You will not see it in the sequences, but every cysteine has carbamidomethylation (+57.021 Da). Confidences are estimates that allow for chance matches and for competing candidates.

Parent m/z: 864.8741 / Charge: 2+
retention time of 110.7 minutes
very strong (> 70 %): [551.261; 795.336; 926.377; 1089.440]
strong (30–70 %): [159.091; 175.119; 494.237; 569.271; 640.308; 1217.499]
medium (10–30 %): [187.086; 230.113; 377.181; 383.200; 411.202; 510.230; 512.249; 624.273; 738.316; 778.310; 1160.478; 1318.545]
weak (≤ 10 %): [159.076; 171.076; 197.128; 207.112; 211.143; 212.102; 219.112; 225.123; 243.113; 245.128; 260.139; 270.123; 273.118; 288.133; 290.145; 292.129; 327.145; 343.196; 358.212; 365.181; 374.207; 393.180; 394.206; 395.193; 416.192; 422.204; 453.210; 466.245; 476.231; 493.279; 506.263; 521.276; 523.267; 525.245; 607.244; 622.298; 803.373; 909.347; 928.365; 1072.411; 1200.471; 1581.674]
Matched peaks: int TG 159.076, immonium W 159.091, y1 175.119, a2 197.128, b2-H2O 207.112, int TGA-H2O 212.102, b2 225.123, int TGA 230.113, int WT-CO 260.139, int WT-H2O 270.123, y2-NH3 273.118, int WT 288.133, y2 290.145, int GAY 292.129, b3 411.202, int WTGA 416.192, y3 453.210, b4-H2O 494.237, y4 510.230, b4 512.249, b5-H2O 551.261, b5 569.271, y5-NH3 607.244, b6-H2O 622.298, y5 624.273, b6 640.308, y6 738.316, y7-NH3 778.310, y7 795.336, b7 803.373, y8-NH3 909.347, y8 926.377, y9-NH3 1072.411, y9 1089.440, y10 1160.478, y11-NH3 1200.471, y11 1217.499, y12 1318.545
Hits:
#1 [Gln->pyro-Glu]-QLWTGAYMGNNGYDR (very strong, 99%)
Mods: cyclisation to pyroglutamate on the N-terminus; Molecular formula: C76H105N21O24S; Calculated mass: 1727.7362 Da; Mass error: -1.5 ppm; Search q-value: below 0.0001; Protein's organism: Ruegeria pomeroyi; Measured neutral mass: 1727.734 Da

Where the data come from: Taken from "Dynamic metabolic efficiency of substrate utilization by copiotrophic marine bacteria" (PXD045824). Species listed for the study: Alteromonas macleodii and Ruegeria pomeroyi DSS-3. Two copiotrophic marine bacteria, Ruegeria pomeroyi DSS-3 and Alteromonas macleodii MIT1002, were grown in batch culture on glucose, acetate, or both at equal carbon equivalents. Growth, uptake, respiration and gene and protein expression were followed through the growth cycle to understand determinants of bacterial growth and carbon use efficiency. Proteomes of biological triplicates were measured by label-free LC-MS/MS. The sample: strain: DSS-3; material: cells; medium: acetate. The enzyme used for digestion was trypsin. The mass spectrometer used for acquisition was Orbitrap Fusion.